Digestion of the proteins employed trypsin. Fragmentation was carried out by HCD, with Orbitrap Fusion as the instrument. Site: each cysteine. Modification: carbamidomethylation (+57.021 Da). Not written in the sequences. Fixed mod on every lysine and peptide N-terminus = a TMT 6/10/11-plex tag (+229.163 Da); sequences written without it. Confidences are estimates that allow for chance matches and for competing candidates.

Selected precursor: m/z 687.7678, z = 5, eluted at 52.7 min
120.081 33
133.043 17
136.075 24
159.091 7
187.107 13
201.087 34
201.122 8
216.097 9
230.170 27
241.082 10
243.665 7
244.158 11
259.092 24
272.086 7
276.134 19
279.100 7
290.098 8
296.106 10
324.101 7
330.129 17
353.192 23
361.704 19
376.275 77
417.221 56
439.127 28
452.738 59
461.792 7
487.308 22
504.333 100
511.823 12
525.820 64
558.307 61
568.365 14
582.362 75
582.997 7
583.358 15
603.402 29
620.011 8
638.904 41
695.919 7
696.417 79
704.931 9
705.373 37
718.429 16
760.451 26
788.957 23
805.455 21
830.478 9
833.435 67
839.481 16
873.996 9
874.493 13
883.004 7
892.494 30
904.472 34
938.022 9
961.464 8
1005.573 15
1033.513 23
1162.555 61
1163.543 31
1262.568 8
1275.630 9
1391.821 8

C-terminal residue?
K = lysine.

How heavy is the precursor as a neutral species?
Applying (m/z − 1.00728) × 5 yields 3433.803 Da.

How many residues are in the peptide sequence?
The peptide is 24 residues long.

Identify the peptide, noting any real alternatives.
KFTSQLLDQGTSQCYDVLSSDVQK, 0.99

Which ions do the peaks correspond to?
504.33 y2 | 696.42 b8(2+) | 376.28 y1 | 582.36 b6(2+) | 525.82 b5(2+) | 638.90 b7(2+) | 120.08 imm(F) | 892.49 y6 | 603.40 y3 | 439.13 internal-CYD | 230.17 tag ion | 760.45 b9(2+) | 136.08 imm(Y) | 788.96 b10(2+) | 487.31 y2-NH3 | 805.46 y5 | 133.04 imm(C(cam)) | 839.48 b11(2+) | 718.43 y4 | 1005.57 y7 | 874.49 b12-H2O(2+) 13C | 244.16 y2-NH3(2+) | 296.11 internal-CY-CO | 216.10 internal-SQ | 938.02 b13-H2O(2+) | 830.48 b11-H2O(2+) | 874.00 b12-H2O(2+) | 290.10 internal-SSD | 201.12 internal-LS | 1391.82 b8 | 272.09 internal-SSD-H2O | 461.79 b4(2+) | 324.10 internal-CY | 883.00 b12(2+)

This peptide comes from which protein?
Dihydroxyacetone phosphate acyltransferase (GNPAT, O15228), residues 606 to 629.

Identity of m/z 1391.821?
Ion b8 is the peak at m/z 1391.821: the first 8 residues (KFTSQLLD), charge 1+.

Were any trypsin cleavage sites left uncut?
1, namely after K1.

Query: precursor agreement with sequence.
theoretical_mz=687.7674; error=+0.5 ppm.